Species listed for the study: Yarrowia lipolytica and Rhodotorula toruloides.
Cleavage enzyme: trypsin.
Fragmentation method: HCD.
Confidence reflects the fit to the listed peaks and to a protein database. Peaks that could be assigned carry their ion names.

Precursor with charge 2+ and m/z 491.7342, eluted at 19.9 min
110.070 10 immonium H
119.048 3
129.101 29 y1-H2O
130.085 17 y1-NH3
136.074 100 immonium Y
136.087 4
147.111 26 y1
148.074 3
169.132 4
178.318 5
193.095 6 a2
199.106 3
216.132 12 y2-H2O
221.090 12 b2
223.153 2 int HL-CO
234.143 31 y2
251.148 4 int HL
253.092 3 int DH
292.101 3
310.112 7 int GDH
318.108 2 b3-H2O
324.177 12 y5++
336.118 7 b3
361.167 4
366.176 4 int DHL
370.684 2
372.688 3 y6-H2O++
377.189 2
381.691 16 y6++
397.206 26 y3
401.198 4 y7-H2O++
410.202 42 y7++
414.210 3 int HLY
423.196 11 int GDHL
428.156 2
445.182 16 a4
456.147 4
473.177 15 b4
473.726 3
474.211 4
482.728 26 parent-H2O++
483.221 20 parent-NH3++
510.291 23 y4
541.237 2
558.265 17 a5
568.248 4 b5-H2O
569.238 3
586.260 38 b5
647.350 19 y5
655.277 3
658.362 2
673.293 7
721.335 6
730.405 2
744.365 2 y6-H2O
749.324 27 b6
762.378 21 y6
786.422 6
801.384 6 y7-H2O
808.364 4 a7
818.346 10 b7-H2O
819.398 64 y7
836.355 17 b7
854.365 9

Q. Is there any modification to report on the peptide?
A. No, none to report.

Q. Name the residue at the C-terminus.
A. Lysine, symbol K.

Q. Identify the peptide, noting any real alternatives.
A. YGDHLYSK
Match confidence: 99%
Could also be: none found

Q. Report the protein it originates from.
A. Vacuolar membrane protein (Rt10032_c18g6037, A0A511KNS4, Rhodotorula toruloides), residues 1930 to 1937; the same sequence is also encoded elsewhere (other genes: 3).

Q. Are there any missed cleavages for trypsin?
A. Zero.

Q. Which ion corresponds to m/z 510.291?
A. You are looking at y4 at m/z 510.291, which corresponds to the last 4 residues (LYSK), charge 1+.